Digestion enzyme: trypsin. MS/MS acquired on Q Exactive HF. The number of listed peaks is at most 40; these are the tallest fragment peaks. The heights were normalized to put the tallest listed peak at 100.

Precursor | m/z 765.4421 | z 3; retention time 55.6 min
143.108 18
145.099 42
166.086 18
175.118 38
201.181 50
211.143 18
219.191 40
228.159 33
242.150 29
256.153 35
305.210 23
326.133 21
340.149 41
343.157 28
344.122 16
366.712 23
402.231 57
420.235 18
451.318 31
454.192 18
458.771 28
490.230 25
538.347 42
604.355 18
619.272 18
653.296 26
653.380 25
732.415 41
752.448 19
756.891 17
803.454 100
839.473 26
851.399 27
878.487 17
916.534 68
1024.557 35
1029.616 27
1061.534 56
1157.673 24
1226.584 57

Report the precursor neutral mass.
2293.304 Da, from (m/z − 1.00728) × 3.

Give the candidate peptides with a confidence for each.
[+304.2054]-DLAQAILQLGQSVDSK[+304.2054] (confidence 99%)

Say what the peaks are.
  305.210 intact tag
  420.235 b1
  451.318 y1
  538.347 y2
  604.355 b3
  653.380 y3
  732.415 b4
  752.448 y4
  803.454 b5
  839.473 y5
  916.534 b6
  1024.557 y7
  1029.616 b7
  1157.673 b8

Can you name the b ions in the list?
b1, b3, b4, b5, b6, b7 and b8.

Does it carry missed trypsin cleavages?
The peptide contains none.